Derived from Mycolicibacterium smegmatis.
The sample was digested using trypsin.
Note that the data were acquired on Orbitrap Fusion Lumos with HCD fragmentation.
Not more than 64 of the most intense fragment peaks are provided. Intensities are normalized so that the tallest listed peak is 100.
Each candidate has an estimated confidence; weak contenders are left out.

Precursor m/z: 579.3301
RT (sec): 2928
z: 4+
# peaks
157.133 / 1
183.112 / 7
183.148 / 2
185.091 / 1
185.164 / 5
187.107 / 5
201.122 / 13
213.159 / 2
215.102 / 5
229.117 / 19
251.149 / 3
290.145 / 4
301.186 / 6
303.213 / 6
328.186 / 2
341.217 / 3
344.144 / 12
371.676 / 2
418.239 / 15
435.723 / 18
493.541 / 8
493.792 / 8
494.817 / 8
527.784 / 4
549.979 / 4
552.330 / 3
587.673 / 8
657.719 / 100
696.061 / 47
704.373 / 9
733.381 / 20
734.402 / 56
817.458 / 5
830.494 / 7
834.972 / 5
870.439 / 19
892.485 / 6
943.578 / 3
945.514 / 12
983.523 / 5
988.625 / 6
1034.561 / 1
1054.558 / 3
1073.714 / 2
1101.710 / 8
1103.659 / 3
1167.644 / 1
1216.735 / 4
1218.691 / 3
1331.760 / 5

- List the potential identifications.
  #1 IDDPILRVPQLAIHLSDDRK (99%)

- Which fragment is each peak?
  303.21,y2
418.24,y3
733.38,y6
870.44,y7
435.72,y7(2+)
983.52,y8
1054.56,y9
527.78,y9(2+)
1167.64,y10
549.98,y14(3+)
587.67,y15(3+)
657.72,y17(3+)
493.54,y17(4+)
696.06,y18(3+)
734.40,y19(3+)
229.12,b2
344.14,b3
1331.76,b12
201.12,a2
251.15,internal IH
493.79,y17(4+) M+1